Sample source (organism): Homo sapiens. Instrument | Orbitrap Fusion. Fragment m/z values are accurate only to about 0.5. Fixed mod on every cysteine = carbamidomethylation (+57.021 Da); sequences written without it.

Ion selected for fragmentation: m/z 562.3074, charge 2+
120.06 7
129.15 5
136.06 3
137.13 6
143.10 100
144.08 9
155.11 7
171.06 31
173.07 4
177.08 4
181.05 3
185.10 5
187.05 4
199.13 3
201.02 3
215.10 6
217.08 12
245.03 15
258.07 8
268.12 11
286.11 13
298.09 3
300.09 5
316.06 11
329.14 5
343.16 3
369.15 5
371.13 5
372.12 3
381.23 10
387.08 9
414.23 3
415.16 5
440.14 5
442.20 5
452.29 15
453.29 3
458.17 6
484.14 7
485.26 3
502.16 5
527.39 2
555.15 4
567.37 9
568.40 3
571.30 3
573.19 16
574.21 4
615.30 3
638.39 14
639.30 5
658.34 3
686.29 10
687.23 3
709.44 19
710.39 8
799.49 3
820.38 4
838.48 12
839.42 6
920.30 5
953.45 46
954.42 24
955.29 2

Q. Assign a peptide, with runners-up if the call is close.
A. AVDEAADALLK[Label:13C(6)15N(2)], probability 99%

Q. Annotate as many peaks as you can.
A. 137.13: y1-H2O, 143.10: a2, 155.11: y1, 171.06: b2, 258.07: a3, 268.12: b3-H2O or y2, 286.11: b3, 381.23: y3, 387.08: a4, 415.16: b4, 452.29: y4, 453.29: y4 isotope, 458.17: a5, 567.37: y5, 568.40: y5 isotope, 638.39: y6, 639.30: y6 isotope, 709.44: y7, 710.39: y7 isotope, 820.38: y8-H2O, 838.48: y8, 839.42: y8 isotope, 953.45: y9, 954.42: y9 isotope

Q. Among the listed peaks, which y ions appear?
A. y1, y3, y4, y5, y6, y7, y8 and y9.

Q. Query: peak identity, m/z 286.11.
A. mz=286.11; ion=b3; description=the first 3 residues (AVD), charge 1+